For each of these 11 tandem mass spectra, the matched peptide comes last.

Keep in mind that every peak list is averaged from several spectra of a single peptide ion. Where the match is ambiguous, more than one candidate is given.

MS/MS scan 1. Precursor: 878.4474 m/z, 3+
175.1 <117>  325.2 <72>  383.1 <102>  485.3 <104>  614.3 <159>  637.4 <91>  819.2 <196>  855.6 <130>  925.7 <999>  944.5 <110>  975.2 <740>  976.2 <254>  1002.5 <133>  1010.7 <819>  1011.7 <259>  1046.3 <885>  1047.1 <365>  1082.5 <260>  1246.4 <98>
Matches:
  AAEAEAAAVAAAEEAGSVSGAGRPPLPGR: 90%
Peak labels: 175.1 y1, 819.2 y17^2, 925.7 y20^2, 975.2 y21^2, 1010.7 y22^2, 1046.3 y23^2, 1246.4 y27^2, 614.3 b7, 855.6 b10, 325.2 b4-18

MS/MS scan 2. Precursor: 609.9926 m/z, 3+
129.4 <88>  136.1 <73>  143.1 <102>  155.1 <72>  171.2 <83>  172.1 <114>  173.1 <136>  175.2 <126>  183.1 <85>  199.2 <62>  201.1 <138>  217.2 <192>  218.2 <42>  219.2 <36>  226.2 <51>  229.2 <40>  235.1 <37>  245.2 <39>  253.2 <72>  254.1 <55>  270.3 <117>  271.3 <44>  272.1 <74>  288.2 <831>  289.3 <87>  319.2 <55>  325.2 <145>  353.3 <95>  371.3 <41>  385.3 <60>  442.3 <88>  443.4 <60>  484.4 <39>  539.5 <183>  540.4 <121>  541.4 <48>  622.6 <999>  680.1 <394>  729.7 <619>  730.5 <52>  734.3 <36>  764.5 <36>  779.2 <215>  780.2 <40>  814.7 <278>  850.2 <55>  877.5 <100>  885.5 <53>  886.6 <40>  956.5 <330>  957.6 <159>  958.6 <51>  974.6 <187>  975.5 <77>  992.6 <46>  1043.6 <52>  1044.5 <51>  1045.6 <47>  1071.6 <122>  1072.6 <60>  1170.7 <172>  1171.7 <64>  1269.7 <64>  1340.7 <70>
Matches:
  EAAVVDLRPLTMEDLR: 99%
Peak labels: 175.2 y1, 288.2 y2, 764.5 y6, 877.5 y7, 974.6 y8, 622.6 y10^2, 680.1 y11^2, 729.7 y12^2, 779.2 y13^2, 814.7 y14^2, 850.2 y15^2, 201.1 b2, 272.1 b3, 371.3 b4, 270.3 y2-18, 385.3 y3-18, 956.5 y8-18, 1340.7 y11-18, 183.1 b2-18, 353.3 b4-18, 173.1 a2, 442.3 a5, 957.6 y8-18 M+1, 975.5 y8 M+1

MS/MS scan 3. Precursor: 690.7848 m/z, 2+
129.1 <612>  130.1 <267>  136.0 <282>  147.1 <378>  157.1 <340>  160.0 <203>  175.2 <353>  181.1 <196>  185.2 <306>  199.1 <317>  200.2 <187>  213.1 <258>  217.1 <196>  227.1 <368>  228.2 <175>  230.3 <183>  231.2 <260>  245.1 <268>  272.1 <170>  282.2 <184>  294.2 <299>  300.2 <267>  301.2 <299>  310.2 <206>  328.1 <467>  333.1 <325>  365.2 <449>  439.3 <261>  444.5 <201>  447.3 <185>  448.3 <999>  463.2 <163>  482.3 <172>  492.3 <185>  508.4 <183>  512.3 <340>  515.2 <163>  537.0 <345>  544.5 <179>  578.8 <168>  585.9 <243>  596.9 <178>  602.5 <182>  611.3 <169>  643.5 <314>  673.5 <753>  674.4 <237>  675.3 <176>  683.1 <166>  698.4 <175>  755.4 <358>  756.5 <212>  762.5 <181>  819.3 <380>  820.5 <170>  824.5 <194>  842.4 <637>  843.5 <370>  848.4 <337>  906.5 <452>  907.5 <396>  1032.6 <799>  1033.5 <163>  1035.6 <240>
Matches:
  EDTESGSYFAM(ox)K: 99%
Peak labels: 147.1 y1, 294.2 y2, 365.2 y3, 512.3 y4, 675.3 y5, 762.5 y6, 819.3 y7, 906.5 y8, 1035.6 y9, 245.1 b2, 129.1 y1-18, 227.1 b2-18, 328.1 b3-18, 217.1 a2, 136.0 Y immonium, 820.5 y7 M+1

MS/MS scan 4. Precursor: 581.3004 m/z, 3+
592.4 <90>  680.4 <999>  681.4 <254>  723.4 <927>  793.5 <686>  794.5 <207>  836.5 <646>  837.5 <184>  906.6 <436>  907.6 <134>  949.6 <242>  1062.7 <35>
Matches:
  AHTDAGGLILLFQDDR: 90%
Peak labels: 680.4 y5, 793.5 y6, 906.6 y7, 723.4 b8, 836.5 b9, 949.6 b10, 1062.7 b11, 592.4 b7-18, 681.4 y5 M+1, 794.5 y6 M+1, 837.5 b9 M+1, 907.6 y7 M+1

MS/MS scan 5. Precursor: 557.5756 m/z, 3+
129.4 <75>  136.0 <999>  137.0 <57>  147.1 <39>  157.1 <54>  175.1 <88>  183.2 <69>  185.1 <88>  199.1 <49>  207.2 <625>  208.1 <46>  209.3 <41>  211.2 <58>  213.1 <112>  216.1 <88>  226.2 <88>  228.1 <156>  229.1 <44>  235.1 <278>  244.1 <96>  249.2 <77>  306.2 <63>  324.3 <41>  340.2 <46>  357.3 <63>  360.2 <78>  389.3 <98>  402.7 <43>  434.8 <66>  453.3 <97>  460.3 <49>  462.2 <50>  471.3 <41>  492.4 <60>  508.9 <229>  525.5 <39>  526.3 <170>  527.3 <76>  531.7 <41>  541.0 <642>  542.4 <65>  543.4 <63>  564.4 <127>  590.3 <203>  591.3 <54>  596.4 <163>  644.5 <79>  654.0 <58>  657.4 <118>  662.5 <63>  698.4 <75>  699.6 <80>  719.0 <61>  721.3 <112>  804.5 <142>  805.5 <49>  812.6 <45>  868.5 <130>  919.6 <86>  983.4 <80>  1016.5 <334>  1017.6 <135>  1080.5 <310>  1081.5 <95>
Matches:
  AYLNEPDFMHM(ox)MR: 85%
  AYLNEPDFMHMM(ox)R: 10%
Peak labels, taking the likeliest candidate: 175.1 y1, 306.2 y2, 453.3 y3, 590.3 y4, 721.3 y5, 868.5 y6, 434.8 y6^2, 983.4 y7, 492.4 y7^2, 1080.5 y8, 541.0 y8^2, 662.5 y10^2, 719.0 y11^2, 235.1 b2, 462.2 b4, 591.3 b5, 157.1 y1-18, 596.4 y9-18^2, 207.2 a2, 136.0 Y immonium

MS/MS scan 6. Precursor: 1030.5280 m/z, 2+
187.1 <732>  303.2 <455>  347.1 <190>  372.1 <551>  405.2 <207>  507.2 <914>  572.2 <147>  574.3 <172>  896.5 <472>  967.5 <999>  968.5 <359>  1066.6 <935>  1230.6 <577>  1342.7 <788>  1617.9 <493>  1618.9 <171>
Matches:
  DAANAFQLYVAEFLGFGVK: 99%
Peak labels: 303.2 y3, 507.2 y5, 896.5 y8, 967.5 y9, 1066.6 y10, 1342.7 y12, 1617.9 y14, 187.1 b2, 372.1 b4, 572.2 b6-18, 968.5 y9 M+1, 1618.9 y14 M+1

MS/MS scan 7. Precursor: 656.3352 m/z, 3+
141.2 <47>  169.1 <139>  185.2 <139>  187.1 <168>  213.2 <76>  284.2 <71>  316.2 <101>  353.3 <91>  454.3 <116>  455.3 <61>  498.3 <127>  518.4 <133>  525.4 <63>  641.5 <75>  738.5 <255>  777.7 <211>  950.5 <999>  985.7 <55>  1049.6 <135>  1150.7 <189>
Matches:
  EGFLSLAVTVPDGYHFSK: 90%
Peak labels: 518.4 y4, 738.5 y6, 950.5 y8, 1049.6 y9, 525.4 y9^2, 1150.7 y10, 187.1 b2, 169.1 b2-18, 316.2 b3-18

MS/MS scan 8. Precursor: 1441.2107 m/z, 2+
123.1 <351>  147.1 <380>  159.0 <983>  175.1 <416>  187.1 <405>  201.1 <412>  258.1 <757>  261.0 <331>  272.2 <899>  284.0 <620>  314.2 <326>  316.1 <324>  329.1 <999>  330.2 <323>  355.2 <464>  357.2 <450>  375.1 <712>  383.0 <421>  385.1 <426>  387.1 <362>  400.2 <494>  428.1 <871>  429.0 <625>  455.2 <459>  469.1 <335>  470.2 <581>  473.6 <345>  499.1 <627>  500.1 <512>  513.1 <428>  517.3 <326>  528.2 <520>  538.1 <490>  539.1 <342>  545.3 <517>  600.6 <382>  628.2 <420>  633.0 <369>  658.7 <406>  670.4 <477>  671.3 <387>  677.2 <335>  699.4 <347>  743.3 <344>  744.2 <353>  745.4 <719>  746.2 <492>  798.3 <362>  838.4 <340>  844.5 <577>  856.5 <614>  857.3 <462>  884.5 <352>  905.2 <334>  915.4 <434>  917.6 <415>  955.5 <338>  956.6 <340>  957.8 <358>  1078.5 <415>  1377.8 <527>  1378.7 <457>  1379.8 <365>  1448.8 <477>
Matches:
  AAWVAEDLVSDFEAGLEYAVAEAVLDK: 98%
Peak labels: 147.1 y1, 375.1 y3, 545.3 y5, 745.4 y7, 844.5 y8, 915.4 y9, 1078.5 y10, 1377.8 y13, 1448.8 y14, 329.1 b3, 428.1 b4, 499.1 b5, 628.2 b6, 743.3 b7, 856.5 b8, 955.5 b9, 838.4 b8-18, 159.0 W immonium, 1378.7 y13 M+1

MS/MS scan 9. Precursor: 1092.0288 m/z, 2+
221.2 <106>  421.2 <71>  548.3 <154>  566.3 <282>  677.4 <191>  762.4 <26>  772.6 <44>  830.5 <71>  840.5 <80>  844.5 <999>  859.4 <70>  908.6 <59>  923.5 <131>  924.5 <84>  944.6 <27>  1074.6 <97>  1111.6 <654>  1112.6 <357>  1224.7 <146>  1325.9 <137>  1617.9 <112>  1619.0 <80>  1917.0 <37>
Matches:
  EHAEVEYTIGPIPVDDDVGK: 90%
Peak labels: 844.5 y8, 1111.6 y11, 1224.7 y12, 1325.9 y13, 1617.9 y15, 859.4 y16^2, 923.5 y17^2, 1917.0 y18, 566.3 b5, 548.3 b5-18, 677.4 b6-18, 840.5 b7-18, 830.5 a7, 1112.6 y11 M+1, 1619.0 y15 M+1

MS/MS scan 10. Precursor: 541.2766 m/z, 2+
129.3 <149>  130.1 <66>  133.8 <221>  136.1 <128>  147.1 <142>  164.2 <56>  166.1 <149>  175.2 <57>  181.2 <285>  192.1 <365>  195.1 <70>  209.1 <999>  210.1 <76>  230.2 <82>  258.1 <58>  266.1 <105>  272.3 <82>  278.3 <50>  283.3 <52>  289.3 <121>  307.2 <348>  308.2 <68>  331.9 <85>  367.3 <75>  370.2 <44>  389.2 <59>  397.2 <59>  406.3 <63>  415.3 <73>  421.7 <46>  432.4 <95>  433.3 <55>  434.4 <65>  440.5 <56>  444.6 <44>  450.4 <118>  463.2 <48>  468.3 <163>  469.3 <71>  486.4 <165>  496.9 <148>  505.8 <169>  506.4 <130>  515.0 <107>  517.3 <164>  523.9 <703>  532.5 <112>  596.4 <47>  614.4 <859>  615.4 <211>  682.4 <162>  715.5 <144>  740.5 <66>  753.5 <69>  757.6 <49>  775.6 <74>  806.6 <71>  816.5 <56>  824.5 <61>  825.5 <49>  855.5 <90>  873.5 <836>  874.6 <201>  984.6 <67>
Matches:
  AHGTTPPLC(cam)K: 99%
Peak labels: 147.1 y1, 307.2 y2, 517.3 y4, 614.4 y5, 715.5 y6, 816.5 y7, 873.5 y8, 505.8 y9^2, 209.1 b2, 266.1 b3, 367.3 b4, 468.3 b5, 331.9 b7^2, 775.6 b8, 596.4 y5-18, 855.5 y8-18, 496.9 y9-18^2, 757.6 b8-18, 181.2 a2, 532.5 precursor-18^2, 469.3 b5 M+1, 615.4 y5 M+1, 874.6 y8 M+1

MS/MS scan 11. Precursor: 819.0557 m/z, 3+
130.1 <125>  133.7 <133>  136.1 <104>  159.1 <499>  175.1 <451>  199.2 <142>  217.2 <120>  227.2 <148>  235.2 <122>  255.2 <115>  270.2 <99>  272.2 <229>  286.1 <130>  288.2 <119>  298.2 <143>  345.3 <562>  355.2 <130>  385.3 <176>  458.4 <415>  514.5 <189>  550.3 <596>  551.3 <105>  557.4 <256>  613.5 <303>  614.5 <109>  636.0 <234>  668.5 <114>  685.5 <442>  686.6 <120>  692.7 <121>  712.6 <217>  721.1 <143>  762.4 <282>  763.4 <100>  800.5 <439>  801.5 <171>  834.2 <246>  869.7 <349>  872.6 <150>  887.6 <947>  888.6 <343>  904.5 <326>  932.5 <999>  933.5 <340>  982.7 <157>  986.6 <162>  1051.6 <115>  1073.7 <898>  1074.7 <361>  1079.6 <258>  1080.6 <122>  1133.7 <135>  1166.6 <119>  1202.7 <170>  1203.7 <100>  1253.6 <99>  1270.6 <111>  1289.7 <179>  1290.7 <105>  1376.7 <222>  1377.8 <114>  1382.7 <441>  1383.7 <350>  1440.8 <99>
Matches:
  DRYDPDGIFSSEWSDQVLGIR: 99%
Peak labels: 175.1 y1, 288.2 y2, 345.3 y3, 458.4 y4, 557.4 y5, 685.5 y6, 800.5 y7, 887.6 y8, 1073.7 y9, 1202.7 y10, 1289.7 y11, 1376.7 y12, 272.2 b2, 550.3 b4, 762.4 b6, 932.5 b8, 1079.6 b9, 1166.6 b10, 1253.6 b11, 1382.7 b12, 668.5 y6-17, 255.2 b2-17, 1051.6 a9, 904.5 a8 or y16^2, 136.1 Y immonium, 159.1 W immonium, 551.3 b4 M+1, 686.6 y6 M+1, 763.4 b6 M+1, 801.5 y7 M+1, 888.6 y8 M+1, 933.5 b8 M+1, 1074.7 y9 M+1, 1080.6 b9 M+1, 1203.7 y10 M+1, 1290.7 y11 M+1, 1377.8 y12 M+1, 1383.7 b12 M+1

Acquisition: The sample analysed here came from Zea mays. Fragmentation used: HCD. Fragment m/z values are accurate only to about 0.5.